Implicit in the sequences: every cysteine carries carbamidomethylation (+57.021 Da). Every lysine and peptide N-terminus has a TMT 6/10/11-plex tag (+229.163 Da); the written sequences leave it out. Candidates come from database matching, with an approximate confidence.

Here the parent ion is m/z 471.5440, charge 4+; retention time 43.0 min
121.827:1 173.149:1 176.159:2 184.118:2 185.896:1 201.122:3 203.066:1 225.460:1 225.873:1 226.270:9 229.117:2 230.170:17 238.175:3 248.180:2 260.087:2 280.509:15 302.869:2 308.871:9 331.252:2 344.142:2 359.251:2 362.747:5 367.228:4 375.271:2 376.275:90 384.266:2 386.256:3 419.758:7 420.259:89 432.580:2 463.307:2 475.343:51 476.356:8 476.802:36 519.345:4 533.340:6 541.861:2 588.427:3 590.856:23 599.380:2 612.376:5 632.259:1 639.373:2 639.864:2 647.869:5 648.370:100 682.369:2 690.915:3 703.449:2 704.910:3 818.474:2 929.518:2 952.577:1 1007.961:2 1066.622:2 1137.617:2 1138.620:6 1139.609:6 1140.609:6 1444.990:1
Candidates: {"HKDIIDDLVK": "99%"}
Elemental formula: C77[13C]12H150N17[15N]3O23
Mass error: -1.5 ppm
Intensity explained: 81%
Bond coverage: 9 of 9
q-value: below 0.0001
Species: Homo sapiens
Measured neutral mass: 1882.147 Da
Order taken from the database: none
Assignments:
184.12,b(1)++
201.12,int. DI-CO
229.12,int. DI
230.17,cleaved tag
238.18,y(2)++
280.51,b(3)+++
344.14,int. IDD
359.25,y(1)-NH3
362.75,b(2)++
367.23,b(1)
376.28,y(1)
420.26,b(3)++
432.58,b(7)+++
475.34,y(2)
476.80,b(4)++
533.34,b(5)++
588.43,y(3)
590.86,b(6)++
639.86,b(7)-NH3++
648.37,b(7)++
703.45,y(4)
704.91,b(8)++
818.47,y(5)

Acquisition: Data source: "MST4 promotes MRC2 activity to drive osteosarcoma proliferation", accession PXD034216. The specimen is from Homo sapiens. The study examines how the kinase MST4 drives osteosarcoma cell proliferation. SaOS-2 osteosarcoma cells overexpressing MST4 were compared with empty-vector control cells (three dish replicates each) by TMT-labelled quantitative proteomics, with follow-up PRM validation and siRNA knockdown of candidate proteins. Recorded for this sample: strain: SaOS-2; material: osteosarcoma cells; tmt mix: MST4 overexpression and empty vector control, three replicates each. Enzymatic digestion was performed using trypsin. Fragmentation: HCD; instrument: Orbitrap Fusion.